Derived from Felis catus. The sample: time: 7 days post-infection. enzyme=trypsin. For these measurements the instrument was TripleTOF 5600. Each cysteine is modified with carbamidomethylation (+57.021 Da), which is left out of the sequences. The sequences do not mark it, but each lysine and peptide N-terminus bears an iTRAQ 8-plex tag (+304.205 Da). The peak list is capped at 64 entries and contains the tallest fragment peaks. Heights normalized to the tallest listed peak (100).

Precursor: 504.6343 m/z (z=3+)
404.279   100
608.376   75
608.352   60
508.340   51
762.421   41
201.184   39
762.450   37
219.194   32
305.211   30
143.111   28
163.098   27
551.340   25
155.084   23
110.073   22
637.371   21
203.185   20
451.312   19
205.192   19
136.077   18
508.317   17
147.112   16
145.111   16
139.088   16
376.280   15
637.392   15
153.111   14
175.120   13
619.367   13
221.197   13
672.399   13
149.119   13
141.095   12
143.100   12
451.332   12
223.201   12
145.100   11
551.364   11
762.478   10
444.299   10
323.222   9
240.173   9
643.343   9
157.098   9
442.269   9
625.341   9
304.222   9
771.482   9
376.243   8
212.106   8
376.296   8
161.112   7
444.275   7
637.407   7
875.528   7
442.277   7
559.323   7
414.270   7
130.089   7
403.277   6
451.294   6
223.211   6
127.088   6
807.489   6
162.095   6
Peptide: VFGPGIEGK (confident, 99%)
Monoisotopic mass: 1510.8969 Da
Mass error: -10.4 ppm
Explained intensity: 35%
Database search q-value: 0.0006
Organism: Felis catus
Order not shown by the fragments: none
Peaks accounted for:
305.211: whole tag
376.280: a1
404.279: b1
451.312: y1
508.340: y2
551.340: b2
608.376: b3
619.367: y3-H2O
637.392: y3
762.450: b5
807.489: y5
875.528: b6